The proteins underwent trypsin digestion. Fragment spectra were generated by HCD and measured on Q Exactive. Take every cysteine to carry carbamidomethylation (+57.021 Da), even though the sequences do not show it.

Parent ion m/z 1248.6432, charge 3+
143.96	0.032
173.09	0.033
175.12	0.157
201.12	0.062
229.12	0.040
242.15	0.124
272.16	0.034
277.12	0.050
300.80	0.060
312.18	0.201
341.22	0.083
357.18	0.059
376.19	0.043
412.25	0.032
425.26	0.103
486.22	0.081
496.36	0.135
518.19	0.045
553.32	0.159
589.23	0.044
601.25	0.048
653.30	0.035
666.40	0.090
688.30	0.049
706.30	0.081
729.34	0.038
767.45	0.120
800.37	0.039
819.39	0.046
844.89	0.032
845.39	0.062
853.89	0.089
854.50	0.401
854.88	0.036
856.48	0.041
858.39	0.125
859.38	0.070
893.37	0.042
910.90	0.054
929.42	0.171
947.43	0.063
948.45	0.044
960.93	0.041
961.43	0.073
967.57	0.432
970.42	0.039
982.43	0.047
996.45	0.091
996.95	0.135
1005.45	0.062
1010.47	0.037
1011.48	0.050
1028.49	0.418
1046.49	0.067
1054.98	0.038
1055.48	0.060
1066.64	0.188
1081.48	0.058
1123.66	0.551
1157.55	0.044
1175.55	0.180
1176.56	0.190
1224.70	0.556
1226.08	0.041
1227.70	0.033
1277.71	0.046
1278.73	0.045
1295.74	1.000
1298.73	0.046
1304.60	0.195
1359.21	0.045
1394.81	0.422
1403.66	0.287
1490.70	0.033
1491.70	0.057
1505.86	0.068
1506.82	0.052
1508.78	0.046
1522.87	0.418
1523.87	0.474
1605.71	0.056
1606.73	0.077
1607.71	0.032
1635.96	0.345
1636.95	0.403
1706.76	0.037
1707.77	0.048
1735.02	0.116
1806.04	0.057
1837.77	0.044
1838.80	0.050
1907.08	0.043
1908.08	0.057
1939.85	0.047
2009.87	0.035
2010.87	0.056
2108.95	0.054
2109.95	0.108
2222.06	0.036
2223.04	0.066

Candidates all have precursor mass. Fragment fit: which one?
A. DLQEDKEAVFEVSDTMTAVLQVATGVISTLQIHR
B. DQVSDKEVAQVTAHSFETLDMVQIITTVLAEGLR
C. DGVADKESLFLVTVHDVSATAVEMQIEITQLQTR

A, DLQEDKEAVFEVSDTMTAVLQVATGVISTLQIHR. Matched b and y ions per candidate: 35 for A, 1 for B and 1 for C.

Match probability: 0.99
Identified fragments:
int. TA 173.09
y1 175.12
a2 201.12
b2 229.12
int. LQ 242.15
int. TAV 272.16
int. FE 277.12
y2 312.18
int. VLQ 341.22
b3 357.18
int. VFE 376.19
int. AVLQ 412.25
y3 425.26
b4 486.22
y4 553.32
b5 601.25
y5 666.40
b6 729.34
y6 767.45
b15-H2O^2+ 844.89
b15-NH3^2+ 845.39
b15^2+ 853.89
b7 858.39
b16-NH3^2+ 910.90
b8 929.42
b17-H2O^2+ 960.93
b17-NH3^2+ 961.43
y8 967.57
b18-H2O^2+ 996.45
b18-NH3^2+ 996.95
b18^2+ 1005.45
b9-H2O 1010.47
b9 1028.49
b19^2+ 1054.98
b19^2+ isotope 1055.48
y9 1066.64
y10 1123.66
b10-H2O 1157.55
b10 1175.55
b10 isotope 1176.56
y11 1224.70
y12 1295.74
b11 1304.60
y13 1394.81
b12 1403.66
b13 1490.70
b13 isotope 1491.70
y14-NH3 1505.86
y14 1522.87
y14 isotope 1523.87
b14 1605.71
b14 isotope 1606.73
y15 1635.96
y15 isotope 1636.95
b15 1706.76
b15 isotope 1707.77
y16 1735.02
y17 1806.04
b19 2108.95
b19 isotope 2109.95
b20 2222.06